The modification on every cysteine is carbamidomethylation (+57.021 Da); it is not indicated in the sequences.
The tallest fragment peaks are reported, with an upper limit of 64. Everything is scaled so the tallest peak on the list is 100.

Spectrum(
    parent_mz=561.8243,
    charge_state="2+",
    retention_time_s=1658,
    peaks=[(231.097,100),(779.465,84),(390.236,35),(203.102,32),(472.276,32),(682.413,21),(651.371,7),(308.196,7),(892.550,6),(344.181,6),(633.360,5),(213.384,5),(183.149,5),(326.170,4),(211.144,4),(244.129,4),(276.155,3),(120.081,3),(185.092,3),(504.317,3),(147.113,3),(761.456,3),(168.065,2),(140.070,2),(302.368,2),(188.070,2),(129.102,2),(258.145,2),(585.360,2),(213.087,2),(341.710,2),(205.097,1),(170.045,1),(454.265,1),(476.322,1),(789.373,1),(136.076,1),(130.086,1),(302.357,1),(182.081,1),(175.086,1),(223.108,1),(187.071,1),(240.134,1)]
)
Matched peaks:
  231.097 b2
  779.465 y7
  390.236 y7^2
  203.102 a2
  472.276 y4
  682.413 y6
  651.371 b6
  308.196 int(IPP)
  892.550 y8
  344.181 b3
  633.360 b6-H2O
  183.149 int(IP-CO)
  326.170 b3-H2O
  211.144 int(IP)
  276.155 y2
  504.317 int(PPIPV)
  147.113 y1
  761.456 y7-H2O
  129.102 y1-H2O
  258.145 y2-H2O
  585.360 y5
  213.087 b2-H2O
  341.710 y6^2
  454.265 y4-H2O
  130.086 y1-NH3
Leading candidate: TEIPPIPVEK
Confidence in the match: confident, 99%
Formula: C52H87N11O16
Monoisotopic mass: 1121.6332 Da
Matched intensity: 91%
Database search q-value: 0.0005
Precursor neutral mass: 1121.634 Da

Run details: The sample comes from Legionella pneumophila. Digestion of the proteins employed trypsin. Data were collected with HCD fragmentation on Q Exactive.